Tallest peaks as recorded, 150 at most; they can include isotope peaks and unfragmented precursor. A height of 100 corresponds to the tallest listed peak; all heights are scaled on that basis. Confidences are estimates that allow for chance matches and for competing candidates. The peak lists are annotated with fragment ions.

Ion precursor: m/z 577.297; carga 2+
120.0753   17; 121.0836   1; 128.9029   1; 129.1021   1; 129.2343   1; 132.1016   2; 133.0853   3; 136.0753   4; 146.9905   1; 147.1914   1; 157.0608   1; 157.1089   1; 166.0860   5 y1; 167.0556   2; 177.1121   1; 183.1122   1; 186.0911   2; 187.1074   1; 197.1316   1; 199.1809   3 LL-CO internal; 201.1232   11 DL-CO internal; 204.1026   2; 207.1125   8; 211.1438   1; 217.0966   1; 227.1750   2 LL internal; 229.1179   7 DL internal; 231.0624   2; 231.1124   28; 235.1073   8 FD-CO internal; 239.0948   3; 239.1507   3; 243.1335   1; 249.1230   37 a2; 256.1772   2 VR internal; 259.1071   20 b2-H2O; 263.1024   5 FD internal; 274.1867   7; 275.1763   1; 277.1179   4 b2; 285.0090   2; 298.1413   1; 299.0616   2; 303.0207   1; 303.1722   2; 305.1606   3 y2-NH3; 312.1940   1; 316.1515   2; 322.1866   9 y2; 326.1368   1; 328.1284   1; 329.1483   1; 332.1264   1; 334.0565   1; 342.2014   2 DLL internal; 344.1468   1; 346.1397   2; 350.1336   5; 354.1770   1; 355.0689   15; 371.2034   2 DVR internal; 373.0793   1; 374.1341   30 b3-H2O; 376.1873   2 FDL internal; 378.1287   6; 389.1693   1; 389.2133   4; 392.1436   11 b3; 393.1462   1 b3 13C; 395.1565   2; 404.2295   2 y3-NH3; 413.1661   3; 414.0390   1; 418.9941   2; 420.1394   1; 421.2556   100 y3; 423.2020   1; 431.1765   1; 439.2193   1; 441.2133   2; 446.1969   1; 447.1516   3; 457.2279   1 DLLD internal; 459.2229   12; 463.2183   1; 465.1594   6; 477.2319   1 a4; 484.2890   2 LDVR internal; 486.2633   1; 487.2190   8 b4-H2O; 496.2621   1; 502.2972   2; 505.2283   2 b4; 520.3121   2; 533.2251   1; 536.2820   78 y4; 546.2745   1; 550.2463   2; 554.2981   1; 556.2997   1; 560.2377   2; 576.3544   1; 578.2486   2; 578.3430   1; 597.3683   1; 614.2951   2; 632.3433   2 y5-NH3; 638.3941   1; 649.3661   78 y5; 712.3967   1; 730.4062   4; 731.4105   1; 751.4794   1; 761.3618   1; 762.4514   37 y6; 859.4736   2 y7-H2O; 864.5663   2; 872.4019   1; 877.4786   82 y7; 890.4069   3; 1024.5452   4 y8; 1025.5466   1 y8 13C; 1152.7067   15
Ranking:
1. EFDLLDVRF (prob. 99%)
Elemental formula: C54H80N12O16 | Theoretical neutral mass: 1152.5815 Da | Explained intensity: 71% | Cleavages seen: 8 of 8 | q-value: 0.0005 | Observed mass: 1152.579 Da | Order taken from the database: none

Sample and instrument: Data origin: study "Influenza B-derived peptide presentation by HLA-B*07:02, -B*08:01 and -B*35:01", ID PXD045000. The analysed material came from Homo sapiens. The experiment did not involve protease digestion of the sample. Data were collected on Q Exactive.